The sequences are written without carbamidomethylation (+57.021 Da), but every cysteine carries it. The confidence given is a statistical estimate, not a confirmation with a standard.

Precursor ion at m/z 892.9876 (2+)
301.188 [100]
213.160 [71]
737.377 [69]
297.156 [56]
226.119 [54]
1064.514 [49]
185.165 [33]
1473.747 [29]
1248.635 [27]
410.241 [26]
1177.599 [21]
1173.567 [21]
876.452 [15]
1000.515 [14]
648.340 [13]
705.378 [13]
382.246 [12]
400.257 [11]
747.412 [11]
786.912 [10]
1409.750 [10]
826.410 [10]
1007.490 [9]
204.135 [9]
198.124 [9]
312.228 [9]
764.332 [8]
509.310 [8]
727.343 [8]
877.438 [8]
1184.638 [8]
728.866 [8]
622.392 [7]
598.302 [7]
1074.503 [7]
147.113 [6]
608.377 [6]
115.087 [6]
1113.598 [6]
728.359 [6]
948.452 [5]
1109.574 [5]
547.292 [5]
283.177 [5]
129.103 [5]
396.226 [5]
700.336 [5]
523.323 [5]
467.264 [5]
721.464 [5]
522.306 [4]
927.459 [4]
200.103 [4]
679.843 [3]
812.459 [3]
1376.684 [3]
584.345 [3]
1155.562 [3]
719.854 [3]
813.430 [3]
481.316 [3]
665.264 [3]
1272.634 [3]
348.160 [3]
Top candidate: LVVPQALGMEVTM(+15.99)VPGK (0.99)
Elemental formula: C79H137N19O23S2 | Calculated monoisotopic mass: 1783.9576 Da | Error: +1.7 ppm | Protein match: Uroporphyrinogen decarboxylase (UROD, P06132) | Protein's organism: Homo sapiens | Precursor neutral mass: 1783.961 Da | Order not fixed by the main ion series: L1-V2
Fragment ions: y1-H2O (129.103), y1 (147.113), a2 (185.165), internal-PQ-CO (198.124), internal-QA (200.103), y2 (204.135), b2 (213.160), internal-PQ (226.119), y3-H2O (283.177), internal-PQA (297.156), y3 (301.188), b3 (312.228), internal-VTM(+15.99) (348.160), y4-H2O (382.246), internal-VPQA (396.226), y4 (400.257), internal-PQAL (410.241), internal-PQALG (467.264), y5 (547.292), y6-CH4SO (584.345), internal-PQALGM (598.302), b6 (608.377), y6 (648.340), y13-H2O^2+ (679.843), y14-CH4SO^2+ (705.378), b7 (721.464), y14-NH3^2+ (728.866), y14^2+ (737.377), y7 (747.412), y15^2+ (786.912), y8-CH4SO (812.459), y8 (876.452), y10-CH4SO (1000.515), y9 (1007.490), y10 (1064.514), y11-CH4SO (1113.598), y11 (1177.599), y12-CH4SO (1184.638), y12 (1248.635), y13 (1376.684), y14-CH4SO (1409.750), y14 (1473.747)

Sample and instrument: Organism(s): Homo sapiens. Acquired with HCD fragmentation.